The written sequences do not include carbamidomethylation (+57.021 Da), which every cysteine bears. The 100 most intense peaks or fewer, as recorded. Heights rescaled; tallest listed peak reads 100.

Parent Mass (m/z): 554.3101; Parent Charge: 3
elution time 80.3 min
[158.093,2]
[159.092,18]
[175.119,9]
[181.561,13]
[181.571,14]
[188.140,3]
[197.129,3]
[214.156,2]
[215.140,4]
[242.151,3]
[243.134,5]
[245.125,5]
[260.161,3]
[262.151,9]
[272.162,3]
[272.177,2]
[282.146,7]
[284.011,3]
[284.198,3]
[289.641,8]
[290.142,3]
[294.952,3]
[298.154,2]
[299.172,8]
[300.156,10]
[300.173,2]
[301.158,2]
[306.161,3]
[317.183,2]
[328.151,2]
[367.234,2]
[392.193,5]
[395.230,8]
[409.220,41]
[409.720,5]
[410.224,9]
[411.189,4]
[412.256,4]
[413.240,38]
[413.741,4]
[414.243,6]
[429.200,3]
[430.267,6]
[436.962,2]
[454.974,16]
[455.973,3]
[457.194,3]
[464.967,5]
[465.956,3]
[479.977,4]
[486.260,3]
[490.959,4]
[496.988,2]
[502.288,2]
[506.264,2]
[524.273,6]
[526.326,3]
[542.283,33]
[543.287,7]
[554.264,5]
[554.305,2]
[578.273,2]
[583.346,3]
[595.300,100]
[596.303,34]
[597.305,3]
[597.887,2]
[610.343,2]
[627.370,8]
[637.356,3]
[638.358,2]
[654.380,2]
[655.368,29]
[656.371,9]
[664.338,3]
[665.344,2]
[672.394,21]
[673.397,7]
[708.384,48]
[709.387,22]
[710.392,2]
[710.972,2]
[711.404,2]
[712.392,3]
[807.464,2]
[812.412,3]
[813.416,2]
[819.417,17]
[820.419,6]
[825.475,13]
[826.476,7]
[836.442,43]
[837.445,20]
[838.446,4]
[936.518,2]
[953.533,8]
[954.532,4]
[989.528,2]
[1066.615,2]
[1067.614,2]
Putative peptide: LEK[Acetyl]ELK[Acetyl]QLWFSR
Probability: 0.90
Other candidates: n/a
Modified residues: acetylation on K3 and acetylation on K6; Elemental formula: C78H121N19O21; Cleavages seen: 10 of 11; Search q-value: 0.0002; From protein: Actin-related protein 2 (ARP2, P32381); Protein positions: 316-327; Species: Saccharomyces cerevisiae; Observed mass: 1659.908 Da; Order not fixed by the main ion series: L1-E2
Fragment matches:
175.12,y1
262.15,y2
409.22,y3
595.30,y4
298.15,y4(2+)
708.38,y5
836.44,y6
243.13,b2
413.24,b3
542.28,b4
655.37,b5
825.48,b6
953.53,b7
1066.62,b8
158.09,y1-NH3
245.13,y2-NH3
392.19,y3-NH3
578.27,y4-NH3
289.64,y4-NH3(2+)
819.42,y6-NH3
989.53,y7-NH3
395.23,b3-H2O
524.27,b4-H2O
637.36,b5-H2O
807.46,b6-H2O
215.14,a2
627.37,a5
554.31,p(3+)
214.16,internal-QL-CO
242.15,internal-QL
272.16,internal-EK[Acetyl]-CO
272.18,internal-LW-CO
282.15,internal-EK[Acetyl]-H2O
284.20,internal-LK[Acetyl]
299.17,internal-K[Acetyl]Q
300.16,internal-EK[Acetyl]
300.17,internal-LW
411.19,internal-EK[Acetyl]E-H2O
412.26,internal-LK[Acetyl]Q
429.20,internal-EK[Acetyl]E
583.35,internal-K[Acetyl]ELK[Acetyl]
159.09,imm. W
290.14,y4-NH3(2+) M+1
301.16,internal-EK[Acetyl] M+1
410.22,y3 M+1
414.24,b3 M+1
543.29,b4 M+1
596.30,y4 M+1
597.31,y4 M+2
638.36,b5-H2O M+1
656.37,b5 M+1
709.39,y5 M+1
710.39,y5 M+2
820.42,y6-NH3 M+1
826.48,b6 M+1
837.45,y6 M+1
838.45,y6 M+2
954.53,b7 M+1
1067.61,b8 M+1

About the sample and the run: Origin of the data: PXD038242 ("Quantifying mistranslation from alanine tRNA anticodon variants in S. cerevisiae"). The sample analysed here came from Saccharomyces cerevisiae. Conditions of this sample: material: cells; medium: medium lacking leucine and uracil. Protein cleavage by trypsin. MS/MS on Orbitrap Eclipse, fragmentation by HCD.